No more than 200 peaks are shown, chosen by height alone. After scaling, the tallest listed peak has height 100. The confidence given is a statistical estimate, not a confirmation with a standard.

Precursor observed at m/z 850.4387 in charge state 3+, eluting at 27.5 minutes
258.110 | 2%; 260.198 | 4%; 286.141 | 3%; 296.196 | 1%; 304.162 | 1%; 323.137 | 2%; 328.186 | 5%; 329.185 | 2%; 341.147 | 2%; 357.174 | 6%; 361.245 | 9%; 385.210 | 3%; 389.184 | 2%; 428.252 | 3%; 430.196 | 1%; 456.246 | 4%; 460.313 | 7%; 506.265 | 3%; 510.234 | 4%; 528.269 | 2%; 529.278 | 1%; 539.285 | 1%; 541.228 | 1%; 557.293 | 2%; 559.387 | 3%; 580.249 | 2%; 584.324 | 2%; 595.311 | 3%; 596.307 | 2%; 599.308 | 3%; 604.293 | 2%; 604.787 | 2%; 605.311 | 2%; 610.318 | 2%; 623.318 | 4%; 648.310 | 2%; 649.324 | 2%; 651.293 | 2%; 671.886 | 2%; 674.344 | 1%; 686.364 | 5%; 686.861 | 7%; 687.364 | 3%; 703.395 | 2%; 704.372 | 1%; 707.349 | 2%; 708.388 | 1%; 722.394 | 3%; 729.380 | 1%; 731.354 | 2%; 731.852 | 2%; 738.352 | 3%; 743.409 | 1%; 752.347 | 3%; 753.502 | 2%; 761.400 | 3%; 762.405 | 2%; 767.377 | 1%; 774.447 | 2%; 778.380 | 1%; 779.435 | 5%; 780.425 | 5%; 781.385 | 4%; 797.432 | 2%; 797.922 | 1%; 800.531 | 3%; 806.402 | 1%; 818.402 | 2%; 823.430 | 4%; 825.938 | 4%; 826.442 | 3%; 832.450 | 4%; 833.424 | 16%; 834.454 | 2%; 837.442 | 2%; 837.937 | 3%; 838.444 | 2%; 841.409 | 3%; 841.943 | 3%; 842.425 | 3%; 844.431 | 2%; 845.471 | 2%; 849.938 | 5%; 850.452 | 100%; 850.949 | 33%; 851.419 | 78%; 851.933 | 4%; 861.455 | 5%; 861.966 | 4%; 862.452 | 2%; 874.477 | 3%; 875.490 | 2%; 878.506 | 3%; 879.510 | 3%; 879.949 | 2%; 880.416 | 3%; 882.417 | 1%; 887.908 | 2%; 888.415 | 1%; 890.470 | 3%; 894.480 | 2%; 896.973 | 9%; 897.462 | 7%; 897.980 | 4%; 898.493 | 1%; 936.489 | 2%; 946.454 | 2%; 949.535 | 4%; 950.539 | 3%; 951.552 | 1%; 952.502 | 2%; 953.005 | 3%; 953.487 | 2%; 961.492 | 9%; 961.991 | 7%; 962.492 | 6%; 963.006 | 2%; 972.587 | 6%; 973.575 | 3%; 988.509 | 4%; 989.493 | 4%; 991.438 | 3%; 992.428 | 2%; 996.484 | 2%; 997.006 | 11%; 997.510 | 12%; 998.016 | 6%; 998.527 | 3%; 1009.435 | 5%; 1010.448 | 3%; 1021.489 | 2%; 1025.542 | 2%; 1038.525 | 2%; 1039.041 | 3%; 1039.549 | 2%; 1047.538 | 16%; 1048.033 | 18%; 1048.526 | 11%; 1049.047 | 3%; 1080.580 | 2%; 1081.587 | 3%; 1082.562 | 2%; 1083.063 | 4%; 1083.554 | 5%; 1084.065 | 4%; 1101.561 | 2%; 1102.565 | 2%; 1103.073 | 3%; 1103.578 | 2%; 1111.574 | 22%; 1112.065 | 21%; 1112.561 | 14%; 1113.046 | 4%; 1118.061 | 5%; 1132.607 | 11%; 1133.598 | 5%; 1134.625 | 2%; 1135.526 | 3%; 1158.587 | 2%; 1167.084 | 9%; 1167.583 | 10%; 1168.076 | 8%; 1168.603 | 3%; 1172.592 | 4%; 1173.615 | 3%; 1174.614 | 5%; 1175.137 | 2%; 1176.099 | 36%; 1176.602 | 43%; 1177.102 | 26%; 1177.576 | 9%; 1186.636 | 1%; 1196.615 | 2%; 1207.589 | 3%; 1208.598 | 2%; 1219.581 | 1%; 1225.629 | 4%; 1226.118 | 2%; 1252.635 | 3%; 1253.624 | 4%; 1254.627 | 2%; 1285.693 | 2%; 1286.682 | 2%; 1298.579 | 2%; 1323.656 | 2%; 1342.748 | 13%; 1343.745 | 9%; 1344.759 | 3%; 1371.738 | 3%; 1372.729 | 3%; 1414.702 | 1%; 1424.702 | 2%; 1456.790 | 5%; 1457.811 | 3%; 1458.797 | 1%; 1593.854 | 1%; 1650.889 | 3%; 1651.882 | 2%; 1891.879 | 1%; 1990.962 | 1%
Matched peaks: 260.198 is y2 +LK, 361.245 is y3 +T, 460.313 is y4 +V, 559.387 is y5 +V, 800.531 is y7 +QL, 972.587 is y9 +GD, 1132.607 is y10 +C[Carbamidomethyl], 1342.748 is y12 +PL, 671.886 is y12 2+, 1456.790 is y13 +N, 1593.854 is y14 +H, 797.432 is y14 2+, 1650.889 is y15 +G, 825.938 is y15 2+, 861.455 is y16 2+ +A, 896.973 is y17 2+ +A, 961.492 is y18 2+ +E, 997.006 is y19 2+ +A, 1047.538 is y20 2+ +T, 1083.063 is y21 2+ +A, 1111.574 is y22 2+ +G, 1176.099 is y23 2+ +E, 1225.629 is y24 2+ +V, 328.186 is b3 +VVE, 385.210 is b4 +G, 456.246 is b5 +A, 557.293 is b6 +T, 1207.589 is b13, 604.293 is b13 2+, 1990.962 is b20, 952.502 is y18-H2O 2+, 988.509 is y19-NH3 2+, 1038.525 is y20-H2O 2+, 1039.041 is y20-NH3 2+, 1102.565 is y22-H2O 2+, 1167.084 is y23-H2O 2+, 539.285 is b6-H2O, 610.318 is b7-H2O, 428.252 is a5, 844.431 is parent-H2O 3+, 258.110 is internal-EGA, 286.141 is internal-VEG, 826.442 is y15 2+ M+1, 953.005 is y18-H2O 2+ M+1, 961.991 is y18 2+ M+1, 962.492 is y18 2+ M+2, 997.510 is y19 2+ M+1, 998.016 is y19 2+ M+2, 1039.549 is y20-NH3 2+ M+1, 1048.033 is y20 2+ M+1, 1048.526 is y20 2+ M+2, 1103.073 is y22-H2O 2+ M+1, 1103.578 is y22-H2O 2+ M+2, 1167.583 is y23-H2O 2+ M+1, 1168.076 is y23-H2O 2+ M+2, 1176.602 is y23 2+ M+1, 1177.102 is y23 2+ M+2, 1208.598 is b13 M+1, 1343.745 is y12 M+1, 1344.759 is y12 M+2, 1651.882 is y15 M+1
Suggested sequence: VVEGATAEAAGHNPLC[Carbamidomethyl]GDQLVVTLK (very strong, 99%)
Elemental formula: C109H181N31O37S
Monoisotopic mass: 2548.2955 Da
Explained intensity: 41%
Cleavages seen: 20 of 24
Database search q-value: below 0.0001
From protein: SUF system FeS assembly protein, NifU family (MXAN_1157, Q1DD56)
Position in protein: 27-51
Species: Myxococcus xanthus
Residues the ladder does not order: P14-L15, G17-D18, Q19-L20, L24-K25
Another precursor seems to contribute: AASGC[Carbamidomethyl]GDMAVALDYAVK, 2+, precursor 849.90. Ions: 595.311 is y5, 779.435 is y7, 878.506 is y8, 949.535 is y9, 1080.580 is y10, 1252.635 is y12

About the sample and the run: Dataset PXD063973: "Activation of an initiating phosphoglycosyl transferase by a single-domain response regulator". The sample comes from Myxococcus xanthus DK 1622. Sample details: strain: DK1622 background; material: cells. Digestion of the proteins employed trypsin. Acquired on Orbitrap Exploris 480 with HCD.